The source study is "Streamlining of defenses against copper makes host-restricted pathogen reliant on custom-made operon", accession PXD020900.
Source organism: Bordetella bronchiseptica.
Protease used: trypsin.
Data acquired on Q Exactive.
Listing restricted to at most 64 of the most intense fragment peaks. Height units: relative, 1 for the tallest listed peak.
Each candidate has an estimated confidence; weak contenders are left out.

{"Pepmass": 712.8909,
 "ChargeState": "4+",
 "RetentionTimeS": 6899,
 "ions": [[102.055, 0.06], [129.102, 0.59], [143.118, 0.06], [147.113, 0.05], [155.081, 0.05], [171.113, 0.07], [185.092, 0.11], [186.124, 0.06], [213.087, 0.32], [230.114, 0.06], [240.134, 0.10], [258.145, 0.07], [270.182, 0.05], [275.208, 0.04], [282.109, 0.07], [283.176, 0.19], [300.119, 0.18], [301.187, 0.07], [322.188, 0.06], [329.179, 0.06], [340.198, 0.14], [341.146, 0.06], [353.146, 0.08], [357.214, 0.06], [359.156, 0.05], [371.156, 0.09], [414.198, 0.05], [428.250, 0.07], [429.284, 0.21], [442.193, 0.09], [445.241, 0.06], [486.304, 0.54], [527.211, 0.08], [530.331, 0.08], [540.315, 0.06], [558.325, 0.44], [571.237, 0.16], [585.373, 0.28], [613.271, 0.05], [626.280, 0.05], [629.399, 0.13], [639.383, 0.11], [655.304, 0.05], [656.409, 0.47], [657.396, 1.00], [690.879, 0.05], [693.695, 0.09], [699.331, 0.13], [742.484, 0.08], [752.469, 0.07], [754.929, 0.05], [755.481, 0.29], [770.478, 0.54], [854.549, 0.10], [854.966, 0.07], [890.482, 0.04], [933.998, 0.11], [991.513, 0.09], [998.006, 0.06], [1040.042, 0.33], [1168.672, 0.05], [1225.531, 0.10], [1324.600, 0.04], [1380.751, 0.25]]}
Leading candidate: KTASGIVIPDSAAEKPDQGEVVAVGPGKK, high, 99%
Formula: C124H210N34O42
Explained intensity: 94%
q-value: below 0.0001
From protein: Co-chaperonin GroES (groES, P0A340)
Observed mass: 2847.534 Da
Order taken from the database: K1-A3, S4-G5, A13-E14, P16-D17, Q18-E20, P26-G27
Annotation: 102.055 -> imm E, 129.102 -> y1-H2O, 143.118 -> internal-GI-CO, 147.113 -> y1, 155.081 -> internal-GP, 171.113 -> internal-GI, 185.092 -> internal-PD-CO, 186.124 -> internal-GK, 213.087 -> internal-PD, 230.114 -> internal-SAA, 240.134 -> internal-EK-H2O, 258.145 -> internal-EK, 270.182 -> internal-GIV, 275.208 -> y2, 282.109 -> internal-PDS-H2O, 283.176 -> b3-H2O, 300.119 -> internal-PDS, 301.187 -> b3, 329.179 -> internal-AEK, 340.198 -> internal-GPGK, 341.146 -> internal-PDQ, 357.214 -> internal-SGIV, 359.156 -> internal-SAAE, 371.156 -> internal-PDSA, 414.198 -> internal-QGEV, 429.284 -> y4, 442.193 -> internal-PDSAA, 445.241 -> b5, 486.304 -> y5, 527.211 -> internal-PDQGE, 530.331 -> a6, 540.315 -> b6-H2O, 558.325 -> b6, 571.237 -> internal-PDSAAE, 585.373 -> y6, 626.280 -> internal-PDQGEV, 629.399 -> a7, 639.383 -> b7-H2O, 656.409 -> y7, 657.396 -> b7, 690.879 -> y14(2+), 693.695 -> y21(3+), 742.484 -> a8, 752.469 -> b8-H2O, 754.929 -> y15(2+), 755.481 -> y8, 770.478 -> b8, 854.549 -> y9, 854.966 -> y17(2+), 890.482 -> y18(2+), 933.998 -> y19(2+), 991.513 -> y20(2+), 998.006 -> b20(2+), 1040.042 -> y21(2+), 1168.672 -> y12, 1380.751 -> y14